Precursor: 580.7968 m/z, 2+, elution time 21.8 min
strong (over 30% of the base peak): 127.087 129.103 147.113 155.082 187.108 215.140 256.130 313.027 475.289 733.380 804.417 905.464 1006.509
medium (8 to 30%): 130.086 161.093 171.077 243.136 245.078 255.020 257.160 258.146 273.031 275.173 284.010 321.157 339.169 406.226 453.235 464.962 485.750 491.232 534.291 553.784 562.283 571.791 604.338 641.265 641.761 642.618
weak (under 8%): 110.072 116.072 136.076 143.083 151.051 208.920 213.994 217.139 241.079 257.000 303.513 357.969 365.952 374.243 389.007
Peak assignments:
147.11  y1
275.17  y2
374.24  y3
475.29  y4
604.34  y5
733.38  y6
804.42  y7
905.46  y8
453.24  y8 2+
1006.51  y9
155.08  b2
256.13  b3
129.10  y1-H2O
130.09  y1-NH3
257.16  y2-H2O
258.15  y2-NH3
339.17  b4-H2O
127.09  a2
571.79  precursor-H2O 2+
Likeliest peptide: GPTTAEETVQK
Estimated probability: 99%
PTMs: none
Monoisotopic mass: 1159.5721 Da
Mass error: +6.0 ppm
Share of listed intensity explained: 64%
Backbone bonds with an ion: 9 of 10
Protein match: DNA polymerase eta (POLH, Q9Y253)
Position in protein: 153-163
Species: Homo sapiens
Observed mass: 1159.579 Da

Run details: The specimen is from Homo sapiens. Ions fragmented via HCD.